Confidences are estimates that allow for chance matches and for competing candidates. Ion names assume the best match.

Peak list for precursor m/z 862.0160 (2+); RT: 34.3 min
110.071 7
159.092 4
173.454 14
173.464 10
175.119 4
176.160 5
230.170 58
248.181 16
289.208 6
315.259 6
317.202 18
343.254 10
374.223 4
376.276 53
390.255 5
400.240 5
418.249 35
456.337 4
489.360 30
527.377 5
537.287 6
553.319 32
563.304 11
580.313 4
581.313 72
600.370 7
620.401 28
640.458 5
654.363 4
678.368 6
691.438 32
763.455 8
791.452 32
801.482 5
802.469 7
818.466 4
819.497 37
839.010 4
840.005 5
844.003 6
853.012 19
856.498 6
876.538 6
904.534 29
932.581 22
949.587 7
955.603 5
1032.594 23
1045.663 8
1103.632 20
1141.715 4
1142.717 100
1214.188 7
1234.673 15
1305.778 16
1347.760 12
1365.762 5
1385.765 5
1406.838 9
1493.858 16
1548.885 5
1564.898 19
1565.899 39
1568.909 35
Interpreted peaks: y1 at 376.276, y2 at 489.360, y3 at 620.401, y4 at 691.438, y5 at 819.497, y6 at 932.581, y7 at 1045.663, y8 at 1142.717, y9 at 1305.778, y10 at 1406.838, b1 at 317.202, b2 at 418.249, b3 at 581.313, b4 at 678.368, b5 at 791.452, b6 at 904.534, b7 at 1032.594, b8 at 1103.632, b9 at 1234.673, b10 at 1347.760, y5-NH3 at 802.469, b2-H2O at 400.240, b3-H2O at 563.304, a1 at 289.208, a2 at 390.255, a3 at 553.319, a5 at 763.455, a6 at 876.538, precursor-H2O++ at 853.012, PLLQAM internal at 654.363, cleaved tag at 230.170
Top candidate: (+229.16)-STYPLLQAMLK(+229.16) (prob. 0.99)
Mods: a TMT 6/10/11-plex tag on the N-terminus and a TMT 6/10/11-plex tag on K11 | Theoretical neutral mass: 1722.0156 Da | Precursor mass error: +1.1 ppm | Intensity explained: 72% | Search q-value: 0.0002 | Species: Homo sapiens | Neutral mass: 1722.017 Da | Residues whose order the peaks leave open: none

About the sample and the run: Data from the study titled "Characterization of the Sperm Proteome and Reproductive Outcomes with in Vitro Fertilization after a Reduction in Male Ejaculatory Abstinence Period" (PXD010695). organism=Homo sapiens. The sample: material: sperm from semen; clinical group: normal. The peptides result from digestion with trypsin. Acquisition details: instrument Orbitrap Fusion, fragmentation HCD.